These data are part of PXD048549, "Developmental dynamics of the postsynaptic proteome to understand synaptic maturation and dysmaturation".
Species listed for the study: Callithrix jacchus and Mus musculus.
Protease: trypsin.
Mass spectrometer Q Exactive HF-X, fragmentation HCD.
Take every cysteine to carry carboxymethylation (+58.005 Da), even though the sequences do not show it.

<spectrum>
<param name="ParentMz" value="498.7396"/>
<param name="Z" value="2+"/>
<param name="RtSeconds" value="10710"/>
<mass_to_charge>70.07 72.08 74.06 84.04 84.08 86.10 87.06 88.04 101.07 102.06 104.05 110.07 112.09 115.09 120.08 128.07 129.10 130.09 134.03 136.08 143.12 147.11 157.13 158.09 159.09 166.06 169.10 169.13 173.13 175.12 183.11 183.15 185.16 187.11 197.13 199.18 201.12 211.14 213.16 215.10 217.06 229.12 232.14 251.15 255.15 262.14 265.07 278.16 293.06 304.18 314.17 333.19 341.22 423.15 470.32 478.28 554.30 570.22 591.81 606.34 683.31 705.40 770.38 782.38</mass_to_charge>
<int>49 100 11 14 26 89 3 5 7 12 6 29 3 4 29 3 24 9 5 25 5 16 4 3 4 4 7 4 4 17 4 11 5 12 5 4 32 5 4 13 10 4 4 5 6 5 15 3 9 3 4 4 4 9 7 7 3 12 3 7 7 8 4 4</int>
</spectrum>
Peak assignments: 72.08 -> imm. V; 86.10 -> imm. L/I; 120.08 -> imm. F; 84.08 -> imm. K-NH3; 129.10 -> y1-H2O; 147.11 -> y1; 215.10 -> b2; 187.11 -> a2; 570.22 -> y4; 130.09 -> y1-NH3; 423.15 -> y3; 683.31 -> y5; 185.16 -> internal VI-CO; 262.14 -> y2; 88.04 -> imm. D; 782.38 -> y6; 314.17 -> b3; 213.16 -> internal VI
Candidates, best first: {"VDVIFCDK": "secure, 99%"}
Formula: C44H69N9O15S
Mass error: +1.3 ppm
Share of listed intensity explained: 49%
Bonds covered: 6 of 7
Order not fixed by the main ion series: V1-D2